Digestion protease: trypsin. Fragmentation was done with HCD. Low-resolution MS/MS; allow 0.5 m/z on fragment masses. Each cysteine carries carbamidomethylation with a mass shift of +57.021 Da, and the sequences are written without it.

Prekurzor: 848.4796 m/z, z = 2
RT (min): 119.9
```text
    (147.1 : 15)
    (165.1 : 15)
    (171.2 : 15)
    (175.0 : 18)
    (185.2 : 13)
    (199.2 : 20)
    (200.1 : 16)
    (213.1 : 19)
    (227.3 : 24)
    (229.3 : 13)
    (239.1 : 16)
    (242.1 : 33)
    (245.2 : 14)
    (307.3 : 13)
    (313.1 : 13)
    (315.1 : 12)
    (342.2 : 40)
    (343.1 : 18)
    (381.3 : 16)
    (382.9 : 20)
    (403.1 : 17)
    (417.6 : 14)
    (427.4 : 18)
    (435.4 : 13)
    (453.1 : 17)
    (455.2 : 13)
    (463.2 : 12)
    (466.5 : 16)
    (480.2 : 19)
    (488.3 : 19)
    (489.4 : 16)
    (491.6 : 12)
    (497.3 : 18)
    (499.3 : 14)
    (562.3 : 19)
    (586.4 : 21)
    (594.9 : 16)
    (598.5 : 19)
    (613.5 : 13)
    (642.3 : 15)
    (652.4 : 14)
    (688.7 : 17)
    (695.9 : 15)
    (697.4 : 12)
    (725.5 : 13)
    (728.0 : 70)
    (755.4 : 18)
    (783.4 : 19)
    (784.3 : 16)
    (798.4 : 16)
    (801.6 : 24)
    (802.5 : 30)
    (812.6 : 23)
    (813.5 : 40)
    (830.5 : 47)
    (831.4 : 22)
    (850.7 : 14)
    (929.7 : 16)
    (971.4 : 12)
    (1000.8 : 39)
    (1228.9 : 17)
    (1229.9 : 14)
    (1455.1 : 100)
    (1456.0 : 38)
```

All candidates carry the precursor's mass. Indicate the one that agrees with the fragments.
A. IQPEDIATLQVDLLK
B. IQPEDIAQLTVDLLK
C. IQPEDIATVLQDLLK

The peptide is IQPEDIAQLTVDLLK (B). Matched fragment ions of the b and y series: 9 for A, 11 for B and 9 for C.

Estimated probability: 99%
Peaks accounted for: 147.1 = y1, 242.1 = b2, 488.3 = y4, 688.7 = y6, 728.0 = y13++, 801.6 = y7, 929.7 = y8, 1000.8 = y9, 1228.9 = y11, 1229.9 = y11 13C, 1455.1 = y13, 1456.0 = y13 13C